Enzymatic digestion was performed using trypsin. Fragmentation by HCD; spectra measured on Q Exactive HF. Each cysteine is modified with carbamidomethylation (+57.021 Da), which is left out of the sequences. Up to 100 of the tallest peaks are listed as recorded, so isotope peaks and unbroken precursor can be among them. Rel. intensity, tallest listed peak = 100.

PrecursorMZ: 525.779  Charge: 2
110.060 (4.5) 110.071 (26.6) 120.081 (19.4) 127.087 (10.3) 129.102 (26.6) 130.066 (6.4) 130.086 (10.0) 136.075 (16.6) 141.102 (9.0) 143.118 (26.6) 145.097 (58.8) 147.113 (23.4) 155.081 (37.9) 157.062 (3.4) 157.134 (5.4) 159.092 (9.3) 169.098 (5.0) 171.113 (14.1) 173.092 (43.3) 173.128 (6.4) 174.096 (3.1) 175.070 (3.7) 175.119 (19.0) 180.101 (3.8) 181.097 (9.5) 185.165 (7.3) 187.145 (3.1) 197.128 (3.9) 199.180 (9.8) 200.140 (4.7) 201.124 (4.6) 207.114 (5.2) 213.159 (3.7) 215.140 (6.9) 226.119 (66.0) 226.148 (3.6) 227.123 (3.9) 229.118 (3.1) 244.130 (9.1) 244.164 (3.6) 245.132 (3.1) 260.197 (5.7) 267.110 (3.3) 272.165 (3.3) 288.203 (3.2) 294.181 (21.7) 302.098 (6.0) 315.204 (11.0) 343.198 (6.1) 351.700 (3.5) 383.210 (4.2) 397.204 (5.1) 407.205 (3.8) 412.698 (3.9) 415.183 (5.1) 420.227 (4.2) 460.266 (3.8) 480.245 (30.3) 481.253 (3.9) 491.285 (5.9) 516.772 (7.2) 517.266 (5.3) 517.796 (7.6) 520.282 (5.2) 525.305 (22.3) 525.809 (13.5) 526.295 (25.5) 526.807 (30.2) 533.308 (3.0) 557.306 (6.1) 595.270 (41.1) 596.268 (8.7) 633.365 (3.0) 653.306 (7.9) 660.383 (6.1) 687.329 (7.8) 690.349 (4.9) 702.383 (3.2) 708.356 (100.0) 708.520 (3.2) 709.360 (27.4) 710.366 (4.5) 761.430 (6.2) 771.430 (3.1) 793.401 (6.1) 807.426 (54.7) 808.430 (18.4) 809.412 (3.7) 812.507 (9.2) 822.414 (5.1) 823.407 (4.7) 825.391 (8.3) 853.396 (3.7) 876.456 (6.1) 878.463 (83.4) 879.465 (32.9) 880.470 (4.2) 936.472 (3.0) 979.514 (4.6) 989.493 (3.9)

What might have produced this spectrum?
ATAVLN[+0.9840]GEFK
Confidence in the match: 0.99

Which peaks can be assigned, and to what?
120.08 -> imm. F | 129.10 -> y1-H2O | 130.09 -> y1-NH3 | 143.12 -> int(AV-CO) | 145.10 -> a2 | 147.11 -> y1 | 155.08 -> b2-H2O | 171.11 -> int(AV) | 173.09 -> b2 | 174.10 -> b2 iso1 | 185.17 -> int(VL-CO) | 201.12 -> int(LN[+0.9840]-CO) | 213.16 -> int(VL) | 226.12 -> b3-H2O | 227.12 -> b3-H2O iso1 | 229.12 -> int(LN[+0.9840]) | 244.13 -> b3 | 245.13 -> b3 iso1 | 294.18 -> y2 | 302.10 -> int(N[+0.9840]GE) | 315.20 -> a4 | 343.20 -> b4 | 415.18 -> int(LN[+0.9840]GE) | 480.25 -> y4 | 516.77 -> p-H2O^2+ | 517.27 -> p-NH3^2+ | 595.27 -> y5 | 596.27 -> y5 iso1 | 690.35 -> y6-H2O | 708.36 -> y6 | 709.36 -> y6 iso1 | 710.37 -> y6 iso2 | 807.43 -> y7 | 808.43 -> y7 iso1 | 878.46 -> y8 | 879.47 -> y8 iso1 | 880.47 -> y8 iso2 | 979.51 -> y9

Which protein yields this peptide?
Thioredoxin-dependent peroxide reductase, mitochondrial (SMAX5B_008628, A0A2U9CF74), residues 67 to 76; the same sequence is also encoded elsewhere (other genes: 2).

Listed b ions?
b2, b3 and b4.

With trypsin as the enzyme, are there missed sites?
Zero missed sites.